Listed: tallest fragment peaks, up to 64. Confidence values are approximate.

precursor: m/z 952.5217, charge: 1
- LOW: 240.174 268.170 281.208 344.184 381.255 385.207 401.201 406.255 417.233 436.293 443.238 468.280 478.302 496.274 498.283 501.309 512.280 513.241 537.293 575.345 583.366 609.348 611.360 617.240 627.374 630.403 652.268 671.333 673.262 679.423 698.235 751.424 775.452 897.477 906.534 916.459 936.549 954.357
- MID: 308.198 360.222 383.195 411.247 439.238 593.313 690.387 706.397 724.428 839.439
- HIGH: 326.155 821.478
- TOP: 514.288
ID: MPPLPGLDL (near certain)
Modified residues: none; Calculated mass: 951.5099 Da; Matched intensity: 79%; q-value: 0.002; Protein match: DNA-binding protein RFX5 (RFX5, P48382); Protein positions: 172-180; Observed mass: 951.514 Da
Ions assigned:
268.170	internal LPG
308.198	internal PPL
326.155	b3
381.255	internal LPGL
383.195	internal PGLD
411.247	a4
417.233	y4
439.238	b4
478.302	internal PLPGL
496.274	y5-H2O
514.288	y5
593.313	b6
627.374	y6
706.397	b7
724.428	y7
821.478	y8

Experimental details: Sample organism: Homo sapiens. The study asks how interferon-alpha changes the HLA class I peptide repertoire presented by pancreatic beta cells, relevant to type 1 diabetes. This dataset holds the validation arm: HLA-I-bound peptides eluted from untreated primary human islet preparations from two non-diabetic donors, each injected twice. The peptides were analyzed without enzymatic digestion. What were the spectra measured on? timsTOF SCP.